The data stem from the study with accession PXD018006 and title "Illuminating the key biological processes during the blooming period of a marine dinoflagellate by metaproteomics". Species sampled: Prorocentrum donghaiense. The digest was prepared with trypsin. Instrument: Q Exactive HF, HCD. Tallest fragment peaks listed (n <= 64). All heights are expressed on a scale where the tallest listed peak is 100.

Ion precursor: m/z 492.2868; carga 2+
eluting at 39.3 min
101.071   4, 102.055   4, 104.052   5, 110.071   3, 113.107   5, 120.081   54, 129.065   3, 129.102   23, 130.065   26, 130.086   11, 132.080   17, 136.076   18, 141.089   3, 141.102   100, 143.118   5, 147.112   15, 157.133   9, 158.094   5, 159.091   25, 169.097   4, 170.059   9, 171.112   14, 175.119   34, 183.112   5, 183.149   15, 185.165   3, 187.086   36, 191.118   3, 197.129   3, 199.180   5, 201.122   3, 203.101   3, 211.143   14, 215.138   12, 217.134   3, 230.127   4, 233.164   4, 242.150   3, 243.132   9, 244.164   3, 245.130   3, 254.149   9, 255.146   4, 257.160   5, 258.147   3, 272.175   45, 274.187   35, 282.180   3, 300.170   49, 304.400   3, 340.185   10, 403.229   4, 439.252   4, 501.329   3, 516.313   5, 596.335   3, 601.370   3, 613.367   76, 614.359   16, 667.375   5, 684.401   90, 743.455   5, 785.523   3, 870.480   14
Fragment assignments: 102.06 is immonium E | 141.10 is int(AP-CO) | 158.09 is y1-NH3 | 159.09 is immonium W | 169.10 is int(AP) | 175.12 is y1 | 183.15 is int(PL-CO) | 211.14 is int(PL) | 215.14 is int(LE-CO) | 243.13 is int(LE) | 257.16 is y2-NH3 | 272.18 is a2 | 274.19 is y2 | 282.18 is int(APL) | 300.17 is b2 | 340.19 is int(PLE) | 403.23 is y3 | 439.25 is int(PLEV) | 516.31 is y4 | 596.34 is y5-NH3 | 613.37 is y5 | 667.38 is y6-NH3 | 684.40 is y6 | 870.48 is y7
Plausible peptides: {"LWAPLEVR": "confident, 99%"}
Formula: C47H74N12O11
Monoisotopic mass: 982.5600 Da
Explained intensity: 62%
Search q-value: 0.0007
From protein: AMP-dependent synthetase/ligase domain-containing protein (PCOR1329_LOCUS23281, A0ABN9RSG0)
Position in protein: 397-404